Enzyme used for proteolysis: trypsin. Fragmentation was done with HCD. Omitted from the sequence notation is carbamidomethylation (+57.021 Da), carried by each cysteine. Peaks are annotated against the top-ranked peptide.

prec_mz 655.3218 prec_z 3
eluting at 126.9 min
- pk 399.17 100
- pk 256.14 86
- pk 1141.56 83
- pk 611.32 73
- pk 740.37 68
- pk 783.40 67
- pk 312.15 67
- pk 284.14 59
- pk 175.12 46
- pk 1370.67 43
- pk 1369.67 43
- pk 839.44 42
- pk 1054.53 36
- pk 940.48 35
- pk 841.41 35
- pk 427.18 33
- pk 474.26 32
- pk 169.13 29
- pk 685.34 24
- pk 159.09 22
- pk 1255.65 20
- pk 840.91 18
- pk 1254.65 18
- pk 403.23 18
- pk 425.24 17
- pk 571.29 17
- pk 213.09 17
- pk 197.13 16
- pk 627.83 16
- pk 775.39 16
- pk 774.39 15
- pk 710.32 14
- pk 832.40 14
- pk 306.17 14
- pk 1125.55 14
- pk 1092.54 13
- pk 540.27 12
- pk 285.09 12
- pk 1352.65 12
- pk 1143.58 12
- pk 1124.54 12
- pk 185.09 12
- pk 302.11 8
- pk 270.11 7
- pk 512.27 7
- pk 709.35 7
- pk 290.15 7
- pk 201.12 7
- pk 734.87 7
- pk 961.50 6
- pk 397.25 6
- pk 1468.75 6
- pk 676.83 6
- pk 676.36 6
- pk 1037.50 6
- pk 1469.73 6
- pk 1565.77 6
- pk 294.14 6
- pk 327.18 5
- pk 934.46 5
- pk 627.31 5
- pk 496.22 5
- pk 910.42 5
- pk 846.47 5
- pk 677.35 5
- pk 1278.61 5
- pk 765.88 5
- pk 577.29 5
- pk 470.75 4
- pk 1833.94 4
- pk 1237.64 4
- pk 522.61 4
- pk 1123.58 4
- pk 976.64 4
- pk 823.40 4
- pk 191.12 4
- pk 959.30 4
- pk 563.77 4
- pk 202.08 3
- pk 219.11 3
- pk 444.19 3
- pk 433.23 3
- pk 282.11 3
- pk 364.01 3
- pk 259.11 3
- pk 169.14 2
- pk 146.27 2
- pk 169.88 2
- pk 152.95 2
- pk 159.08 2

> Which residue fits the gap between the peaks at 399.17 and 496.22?
Observed 97.05, residue mass 97.05, matched to proline (P).

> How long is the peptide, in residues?
17 residues long.

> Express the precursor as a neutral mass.
The neutral mass is 1962.944 Da, from (m/z − 1.00728) × 3.

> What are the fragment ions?
175.12 y1; 290.15 y2; 403.23 y3; 474.26 y4; 611.32 y5; 306.17 y5 2+; 740.37 y6; 839.44 y7; 940.48 y8; 470.75 y8 2+; 1054.53 y9; 1141.56 y10; 571.29 y10 2+; 1254.65 y11; 627.83 y11 2+; 1369.67 y12; 685.34 y12 2+; 1468.75 y13; 734.87 y13 2+; 1565.77 y14; 783.40 y14 2+; 522.61 y14 3+; 840.91 y15 2+; 284.14 b2; 399.17 b3; 496.22 b4; 710.32 b6; 823.40 b7; 910.42 b8; 1037.50 y9-NH3; 1124.54 y10-NH3; 1237.64 y11-NH3; 1352.65 y12-NH3; 676.83 y12-NH3 2+; 774.39 y14-H2O 2+; 832.40 y15-NH3 2+; 256.14 a2; 169.13 PV-CO internal; 185.09 DP-CO internal; 197.13 PV internal; 201.12 LS internal; 202.08 SN internal; 213.09 DP internal; 302.11 WD internal; 312.15 DPV internal; 425.24 PVDL internal; 427.18 DPVD internal; 512.27 PVDLS internal; 159.09 imm. W; 841.41 y15 2+ M+1; 1125.55 y10-NH3 M+1; 1255.65 y11 M+1; 1370.67 y12 M+1

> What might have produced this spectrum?
PWDPVDLSNTVEHAIDR [almost certain]